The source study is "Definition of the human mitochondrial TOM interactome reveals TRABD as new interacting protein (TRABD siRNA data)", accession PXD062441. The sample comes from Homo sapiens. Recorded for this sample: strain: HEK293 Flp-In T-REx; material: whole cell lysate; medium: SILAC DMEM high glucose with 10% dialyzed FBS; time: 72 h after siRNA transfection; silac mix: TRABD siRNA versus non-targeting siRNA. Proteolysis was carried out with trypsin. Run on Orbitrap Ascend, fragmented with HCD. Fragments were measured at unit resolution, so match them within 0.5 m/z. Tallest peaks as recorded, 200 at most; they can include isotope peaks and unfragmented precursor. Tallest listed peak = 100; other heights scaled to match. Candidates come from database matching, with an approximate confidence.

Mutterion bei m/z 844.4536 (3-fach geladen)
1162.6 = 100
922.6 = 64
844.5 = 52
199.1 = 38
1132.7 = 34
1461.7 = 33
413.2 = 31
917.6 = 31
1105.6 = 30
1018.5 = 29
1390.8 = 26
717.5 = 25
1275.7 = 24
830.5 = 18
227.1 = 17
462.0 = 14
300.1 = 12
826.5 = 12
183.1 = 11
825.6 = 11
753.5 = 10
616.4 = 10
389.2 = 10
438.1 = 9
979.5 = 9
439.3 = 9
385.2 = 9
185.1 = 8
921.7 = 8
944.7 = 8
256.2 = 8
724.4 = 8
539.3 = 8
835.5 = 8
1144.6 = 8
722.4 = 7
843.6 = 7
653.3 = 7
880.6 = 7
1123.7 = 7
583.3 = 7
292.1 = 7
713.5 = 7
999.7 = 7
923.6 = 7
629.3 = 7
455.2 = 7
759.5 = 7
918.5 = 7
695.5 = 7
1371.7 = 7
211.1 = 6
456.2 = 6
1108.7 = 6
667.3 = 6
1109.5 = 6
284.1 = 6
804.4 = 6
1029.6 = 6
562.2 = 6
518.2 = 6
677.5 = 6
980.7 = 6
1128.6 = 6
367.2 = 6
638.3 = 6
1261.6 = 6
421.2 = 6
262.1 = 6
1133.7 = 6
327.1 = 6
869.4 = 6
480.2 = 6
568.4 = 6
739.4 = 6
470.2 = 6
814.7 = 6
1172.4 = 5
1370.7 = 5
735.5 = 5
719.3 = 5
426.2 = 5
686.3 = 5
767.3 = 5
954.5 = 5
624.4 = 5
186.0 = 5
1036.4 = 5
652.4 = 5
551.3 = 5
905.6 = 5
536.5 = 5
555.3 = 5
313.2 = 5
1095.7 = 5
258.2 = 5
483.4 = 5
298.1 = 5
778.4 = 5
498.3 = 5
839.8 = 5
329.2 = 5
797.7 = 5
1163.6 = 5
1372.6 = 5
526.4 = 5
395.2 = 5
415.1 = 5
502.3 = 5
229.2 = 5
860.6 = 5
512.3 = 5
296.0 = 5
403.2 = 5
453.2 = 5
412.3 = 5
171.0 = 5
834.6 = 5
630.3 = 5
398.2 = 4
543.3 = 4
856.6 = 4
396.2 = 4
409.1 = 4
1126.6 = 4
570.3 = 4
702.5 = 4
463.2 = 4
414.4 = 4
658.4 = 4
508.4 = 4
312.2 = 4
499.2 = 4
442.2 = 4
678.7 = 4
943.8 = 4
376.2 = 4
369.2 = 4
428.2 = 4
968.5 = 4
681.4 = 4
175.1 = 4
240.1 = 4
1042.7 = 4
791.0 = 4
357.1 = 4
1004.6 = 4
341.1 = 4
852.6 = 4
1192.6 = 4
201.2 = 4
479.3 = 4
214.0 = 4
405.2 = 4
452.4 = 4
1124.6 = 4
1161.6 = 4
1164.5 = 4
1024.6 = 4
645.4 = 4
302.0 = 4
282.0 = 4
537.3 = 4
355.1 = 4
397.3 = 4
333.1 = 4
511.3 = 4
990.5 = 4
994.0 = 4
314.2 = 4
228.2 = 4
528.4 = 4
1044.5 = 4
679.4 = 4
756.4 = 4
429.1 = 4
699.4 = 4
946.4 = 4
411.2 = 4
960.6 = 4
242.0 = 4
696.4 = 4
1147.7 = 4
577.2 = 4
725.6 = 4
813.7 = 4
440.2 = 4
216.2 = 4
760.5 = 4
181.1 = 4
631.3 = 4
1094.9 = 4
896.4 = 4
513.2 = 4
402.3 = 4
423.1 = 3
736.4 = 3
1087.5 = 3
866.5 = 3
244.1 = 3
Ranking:
- LAQQYYLVYQEPIPTAQLVQR(+10) 99%
Molecular formula: C111[13C]6H181N25[15N]4O33
Error: -2.7 ppm
Source protein: Proteasome subunit alpha type-2 (PSMA2, P25787)
Position in protein: 93-113
Measured neutral mass: 2530.339 Da
Stretches of unproven order: L1-Y6, Y9-E11, P12-I13, Q17-L18, V19-R21
Ions assigned: 412.3 y3 +VQR(+10); 653.3 y5 +QL; 724.4 y6 +A; 825.6 y7 +T; 922.6 y8 +P; 462.0 y8 2+; 1132.7 y10 +PI; 826.5 y14 2+; 767.3 b6; 880.6 b7 +L; 979.5 b8 +V; 1018.5 y9-NH3; 185.1 y1 or b2; 413.2 y7 2+ or a4; 725.6 y6 M+1; 923.6 y8 M+1; 980.7 b8 M+1; 1133.7 y10 M+1